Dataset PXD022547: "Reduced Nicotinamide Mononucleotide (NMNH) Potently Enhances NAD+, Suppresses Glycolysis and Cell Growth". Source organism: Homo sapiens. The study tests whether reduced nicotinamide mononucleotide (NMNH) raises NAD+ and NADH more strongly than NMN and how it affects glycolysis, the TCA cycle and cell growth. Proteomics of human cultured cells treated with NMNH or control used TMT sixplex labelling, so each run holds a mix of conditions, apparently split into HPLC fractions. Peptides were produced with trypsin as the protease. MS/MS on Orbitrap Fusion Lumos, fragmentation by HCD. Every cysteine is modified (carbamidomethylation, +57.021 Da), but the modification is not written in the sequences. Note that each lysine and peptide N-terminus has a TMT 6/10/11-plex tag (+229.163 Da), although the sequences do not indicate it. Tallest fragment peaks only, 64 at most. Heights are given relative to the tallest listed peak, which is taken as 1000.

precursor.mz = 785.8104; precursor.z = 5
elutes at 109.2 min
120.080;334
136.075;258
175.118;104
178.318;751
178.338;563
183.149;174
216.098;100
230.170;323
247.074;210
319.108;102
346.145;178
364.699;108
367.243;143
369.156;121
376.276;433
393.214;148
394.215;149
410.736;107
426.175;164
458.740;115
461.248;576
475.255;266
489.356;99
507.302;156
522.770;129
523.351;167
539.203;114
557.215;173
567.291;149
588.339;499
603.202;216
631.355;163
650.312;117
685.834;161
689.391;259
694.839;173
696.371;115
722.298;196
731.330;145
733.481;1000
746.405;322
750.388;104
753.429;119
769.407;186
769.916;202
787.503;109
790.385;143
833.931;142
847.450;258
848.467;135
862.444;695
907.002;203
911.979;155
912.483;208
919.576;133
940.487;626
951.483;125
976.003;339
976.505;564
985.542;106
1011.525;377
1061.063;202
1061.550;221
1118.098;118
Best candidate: NMITGTSQADCAVLIVAAGVGEFEAGISKN[Deamidated]GQTR
ID confidence: 0.90
Elemental formula: C161[13C]8H280N44[15N]2O56S2; Intensity explained: 45%; Bonds covered: 16 of 33; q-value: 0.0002; Observed mass: 3924.016 Da
Annotation: y1 = 175.118; y4 = 461.248; y10(2+) = 631.355; y12(2+) = 769.407; y13(2+) = 833.931; y14(2+) = 862.444; y15(2+) = 911.979; y16(2+) = 940.487; y17(2+) = 976.003; y18(2+) = 1011.525; y19(2+) = 1061.063; b2 = 475.255; b3 = 588.339; b4 = 689.391; b5 = 746.405; b6 = 847.450; imm F = 120.080; whole tag = 230.170; y12(2+) 13C = 769.916; y15(2+) 13C = 912.483; y17(2+) 13C = 976.505